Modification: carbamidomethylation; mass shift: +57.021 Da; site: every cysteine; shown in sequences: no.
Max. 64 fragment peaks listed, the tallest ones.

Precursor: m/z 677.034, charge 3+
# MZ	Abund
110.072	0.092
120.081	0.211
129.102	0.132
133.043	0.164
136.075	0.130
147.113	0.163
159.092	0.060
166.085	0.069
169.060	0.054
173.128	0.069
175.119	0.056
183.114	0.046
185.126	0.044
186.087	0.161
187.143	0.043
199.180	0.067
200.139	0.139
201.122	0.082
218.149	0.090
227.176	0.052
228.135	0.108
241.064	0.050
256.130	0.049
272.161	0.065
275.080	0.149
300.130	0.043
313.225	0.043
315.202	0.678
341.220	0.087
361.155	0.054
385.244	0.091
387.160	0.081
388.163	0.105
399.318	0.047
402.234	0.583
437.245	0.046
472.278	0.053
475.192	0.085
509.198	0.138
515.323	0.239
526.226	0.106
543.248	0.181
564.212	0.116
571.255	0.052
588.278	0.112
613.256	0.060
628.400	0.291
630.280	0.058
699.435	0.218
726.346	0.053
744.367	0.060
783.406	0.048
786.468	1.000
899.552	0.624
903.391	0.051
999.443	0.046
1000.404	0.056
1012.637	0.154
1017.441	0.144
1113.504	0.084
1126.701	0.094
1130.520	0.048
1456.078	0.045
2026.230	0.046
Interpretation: ANNSGVSLCNLLSALISPAK
Assignment confidence: 0.90
Runners-up: none close
Molecular formula: C86H149N25O29S; Monoisotopic mass: 2028.0674 Da; Share of listed intensity explained: 80%; Cleavages seen: 16 of 19; Order not fixed by the main ion series: A1-N2, G5-V6, L8-C9
Peaks accounted for: 147.113 is y1; 218.149 is y2; 315.202 is y3; 402.234 is y4; 515.323 is y5; 628.400 is y6; 699.435 is y7; 786.468 is y8; 899.552 is y9; 1012.637 is y10; 186.087 is b2; 300.130 is b3; 387.160 is b4; 543.248 is b6; 630.280 is b7; 903.391 is b9; 1017.441 is b10; 1130.520 is b11; 129.102 is y1-H2O; 200.139 is y2-H2O; 201.122 is y2-NH3; 341.220 is y7-H2O^2; 169.060 is b2-NH3; 526.226 is b6-NH3; 613.256 is b7-NH3; 726.346 is b8-NH3; 999.443 is b10-H2O; 1000.404 is b10-NH3; 1113.504 is b11-NH3; 185.126 is internal-AL; 199.180 is internal-LL-CO; 227.176 is internal-LL; 228.135 is internal-NL; 256.130 is internal-SPA; 272.161 is internal-LSA; 275.080 is internal-CN; 361.155 is internal-SLC; 385.244 is internal-LLSA; 388.163 is internal-LCN; 475.192 is internal-SLCN; 133.043 is imm C(cam)

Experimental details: Species listed for the study: Mus musculus and Rattus norvegicus. Sample conditions: material: brain plasma membrane-enriched fraction; genotype: TRPC1 knockout; treatment: affinity purification with anti-TRPC1 antibodies (1A+1B); extract: solubilised in ComplexioLyte CL-91. enzyme=trypsin.